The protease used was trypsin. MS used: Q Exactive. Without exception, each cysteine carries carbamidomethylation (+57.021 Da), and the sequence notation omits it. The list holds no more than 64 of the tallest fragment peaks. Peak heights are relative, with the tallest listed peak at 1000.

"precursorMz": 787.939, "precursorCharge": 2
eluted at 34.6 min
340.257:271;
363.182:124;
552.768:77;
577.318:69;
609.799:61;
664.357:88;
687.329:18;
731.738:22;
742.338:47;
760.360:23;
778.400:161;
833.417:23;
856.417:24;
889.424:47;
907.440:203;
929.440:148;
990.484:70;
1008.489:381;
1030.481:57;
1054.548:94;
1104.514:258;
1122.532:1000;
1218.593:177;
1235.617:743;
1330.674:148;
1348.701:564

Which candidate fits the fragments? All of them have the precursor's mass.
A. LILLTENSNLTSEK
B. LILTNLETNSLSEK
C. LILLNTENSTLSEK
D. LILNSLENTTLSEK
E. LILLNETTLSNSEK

It's C: LILLNTENSTLSEK.

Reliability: almost certain
Peaks accounted for:
b3: 340.257
y10-H2O 2+: 552.768
y5: 577.318
y11-NH3 2+: 609.799
y6: 664.357
y7: 778.400
y8-H2O: 889.424
y8: 907.440
y9-H2O: 990.484
y9: 1008.489
y10-H2O: 1104.514
y10: 1122.532
y11-NH3: 1218.593
y11: 1235.617
y12: 1348.701